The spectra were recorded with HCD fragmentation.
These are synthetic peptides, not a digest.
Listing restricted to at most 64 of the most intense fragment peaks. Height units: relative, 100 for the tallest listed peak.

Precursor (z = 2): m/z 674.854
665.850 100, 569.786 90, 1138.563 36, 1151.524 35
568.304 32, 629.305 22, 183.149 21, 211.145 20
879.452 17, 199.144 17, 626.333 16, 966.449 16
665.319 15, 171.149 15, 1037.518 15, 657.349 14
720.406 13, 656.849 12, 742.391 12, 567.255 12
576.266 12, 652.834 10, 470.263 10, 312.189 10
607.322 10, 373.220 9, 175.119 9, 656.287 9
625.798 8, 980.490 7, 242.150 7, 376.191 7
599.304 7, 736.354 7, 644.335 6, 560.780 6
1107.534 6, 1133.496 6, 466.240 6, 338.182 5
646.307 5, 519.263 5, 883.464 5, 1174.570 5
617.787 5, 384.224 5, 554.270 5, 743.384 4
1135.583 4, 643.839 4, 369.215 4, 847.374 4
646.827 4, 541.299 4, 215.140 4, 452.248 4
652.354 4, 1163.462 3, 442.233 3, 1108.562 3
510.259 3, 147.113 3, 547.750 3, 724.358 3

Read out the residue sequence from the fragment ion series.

The uncharged mass of the precursor at m/z 674.854 (2+) is 1347.693 Da.

We read the y series from the C-terminus, starting from water plus a proton (19.018):
y1 175.119: +156.101 = R
y2 338.182: +163.063 = Y
y3 466.240: +128.058 = Q
y4 629.305: +163.065 = Y
y5 742.391: +113.086 = L/I
y6 879.452: +137.061 = H
y7 980.490: +101.038 = T
y8 1037.518: +57.028 = G
y9 1138.563: +101.045 = T
Mass difference, last y ion to MH+: 210.14 = maybe L/I + P; order not shown

b fragments, read from the N-terminus, starting with one proton (1.007):
b2 211.145: +210.138 = maybe L/I + P; order not shown
b3 312.189: +101.044 = T
b4 369.215: +57.026 = G
b5 470.263: +101.048 = T
b6 607.322: +137.059 = H
b7 720.406: +113.084 = L/I
b8 883.464: +163.058 = Y
From the last b ion to the whole peptide (MH+, less water): 447.23 = a stretch that the mass alone does not identify

What the steps support is [210.138]TGTHLYQYR; they leave the rest open. Any L could be I.

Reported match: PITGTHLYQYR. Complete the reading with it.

210.138 = PI (calculated 210.137)
Peptide mass: 1347.694 Da (calculated).

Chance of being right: 0.99
Assigned peaks:
m/z 175.12: y(1)
m/z 183.15: a(2)
m/z 211.15: b(2)
m/z 215.14: int. IT
m/z 312.19: b(3)
m/z 338.18: y(2)
m/z 369.22: b(4)
m/z 442.23: b(8)(2+)
m/z 452.25: b(5)-H2O
m/z 466.24: y(3)
m/z 470.26: b(5)
m/z 510.26: y(8)-H2O(2+)
m/z 519.26: y(8)(2+)
m/z 560.78: y(9)-H2O(2+)
m/z 569.79: y(9)(2+)
m/z 607.32: b(6)
m/z 626.33: y(10)(2+)
m/z 629.31: y(4)
m/z 665.85: p-H2O(2+)
m/z 720.41: b(7)
m/z 742.39: y(5)
m/z 879.45: y(6)
m/z 883.46: b(8)
m/z 980.49: y(7)
m/z 1037.52: y(8)
m/z 1138.56: y(9)